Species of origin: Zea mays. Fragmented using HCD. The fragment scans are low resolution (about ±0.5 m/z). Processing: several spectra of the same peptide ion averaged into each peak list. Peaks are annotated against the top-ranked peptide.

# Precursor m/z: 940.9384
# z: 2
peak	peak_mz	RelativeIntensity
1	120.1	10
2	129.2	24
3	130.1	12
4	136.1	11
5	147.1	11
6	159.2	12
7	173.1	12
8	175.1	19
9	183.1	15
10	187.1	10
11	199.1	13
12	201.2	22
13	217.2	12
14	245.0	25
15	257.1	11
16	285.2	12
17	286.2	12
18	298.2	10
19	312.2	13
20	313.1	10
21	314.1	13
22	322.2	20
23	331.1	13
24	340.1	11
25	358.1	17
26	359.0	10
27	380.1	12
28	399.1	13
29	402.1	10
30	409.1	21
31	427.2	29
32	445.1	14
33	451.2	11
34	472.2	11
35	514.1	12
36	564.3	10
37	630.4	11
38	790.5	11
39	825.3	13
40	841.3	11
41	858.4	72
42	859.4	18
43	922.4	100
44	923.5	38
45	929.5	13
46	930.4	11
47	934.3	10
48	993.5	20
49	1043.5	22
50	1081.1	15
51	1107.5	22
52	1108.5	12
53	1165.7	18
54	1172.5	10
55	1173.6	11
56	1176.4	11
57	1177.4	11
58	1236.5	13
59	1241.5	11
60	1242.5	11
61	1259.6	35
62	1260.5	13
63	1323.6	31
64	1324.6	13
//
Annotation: y1 = 175.1; y2 = 322.2; y3 = 451.2; y4 = 564.3; y7 = 825.3; y8 = 922.4; y9 = 993.5; y10 = 1107.5; y11 = 1236.5; y12 = 1323.6; b2 = 245.0; b3 = 358.1; b4 = 445.1; b3-H2O = 340.1; b4-H2O = 427.2; imm. F = 120.1; y8 13C = 923.5; y10 13C = 1108.5; y12 13C = 1324.6
Peptide: EDISISENAPGGM(+15.99)IEFR
Confidence in the match: confident
Modifications: oxidation on M13
Formula: C79H125N21O30S
Explained intensity: 39%
Residues the ladder does not order: E1-D2, G11-M13